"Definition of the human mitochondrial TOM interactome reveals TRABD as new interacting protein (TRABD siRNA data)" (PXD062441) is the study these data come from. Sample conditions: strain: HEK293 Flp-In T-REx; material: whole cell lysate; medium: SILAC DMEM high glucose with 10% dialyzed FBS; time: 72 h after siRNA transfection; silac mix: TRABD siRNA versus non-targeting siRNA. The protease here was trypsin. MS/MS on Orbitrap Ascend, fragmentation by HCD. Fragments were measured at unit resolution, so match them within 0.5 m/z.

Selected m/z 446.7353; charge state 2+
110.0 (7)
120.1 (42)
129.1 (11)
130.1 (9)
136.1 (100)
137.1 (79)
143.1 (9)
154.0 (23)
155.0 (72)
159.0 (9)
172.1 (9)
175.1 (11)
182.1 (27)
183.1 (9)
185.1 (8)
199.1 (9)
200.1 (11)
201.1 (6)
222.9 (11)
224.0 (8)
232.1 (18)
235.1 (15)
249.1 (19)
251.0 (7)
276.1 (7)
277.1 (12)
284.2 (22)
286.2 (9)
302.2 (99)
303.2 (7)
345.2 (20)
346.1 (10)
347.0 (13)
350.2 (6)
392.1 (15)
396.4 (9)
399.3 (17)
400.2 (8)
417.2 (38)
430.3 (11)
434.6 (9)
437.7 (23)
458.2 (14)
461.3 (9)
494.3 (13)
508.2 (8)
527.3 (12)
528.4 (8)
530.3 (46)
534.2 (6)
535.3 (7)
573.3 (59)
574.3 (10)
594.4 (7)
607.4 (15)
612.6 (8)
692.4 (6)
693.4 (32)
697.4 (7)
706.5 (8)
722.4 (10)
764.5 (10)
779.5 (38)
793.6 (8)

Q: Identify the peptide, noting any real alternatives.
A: QAYLDFK(+8.01)
Estimated confidence: 99%

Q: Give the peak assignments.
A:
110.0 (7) none
120.1 (42) imm. F
129.1 (11) none
130.1 (9) none
136.1 (100) imm. Y
137.1 (79) none
143.1 (9) none
154.0 (23) none
155.0 (72) y1
159.0 (9) none
172.1 (9) a2
175.1 (11) none
182.1 (27) b2-H2O
183.1 (9) none
185.1 (8) none
199.1 (9) none
200.1 (11) b2
201.1 (6) none
222.9 (11) none
224.0 (8) none
232.1 (18) none
235.1 (15) none
249.1 (19) none
251.0 (7) none
276.1 (7) none
277.1 (12) none
284.2 (22) y2-H2O
286.2 (9) none
302.2 (99) y2
303.2 (7) none
345.2 (20) b3-H2O
346.1 (10) none
347.0 (13) none
350.2 (6) none
392.1 (15) none
396.4 (9) none
399.3 (17) none
400.2 (8) none
417.2 (38) y3
430.3 (11) none
434.6 (9) none
437.7 (23) parent-H2O^2
458.2 (14) b4-H2O
461.3 (9) none
494.3 (13) none
508.2 (8) none
527.3 (12) none
528.4 (8) none
530.3 (46) y4
534.2 (6) none
535.3 (7) none
573.3 (59) b5-H2O
574.3 (10) b5-H2O iso1
594.4 (7) none
607.4 (15) none
612.6 (8) none
692.4 (6) none
693.4 (32) y5
697.4 (7) none
706.5 (8) none
722.4 (10) none
764.5 (10) y6
779.5 (38) none
793.6 (8) none

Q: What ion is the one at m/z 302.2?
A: At m/z 302.2: y2, corresponding to the last 2 residues (FK), charge 1+.

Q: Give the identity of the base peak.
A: The peak at m/z 136.1 is imm. Y: the immonium ion of tyrosine.

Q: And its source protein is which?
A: DnaJ homolog subfamily C member 9 (DNAJC9, Q8WXX5), residues 132 to 138.

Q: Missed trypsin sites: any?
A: No missed sites.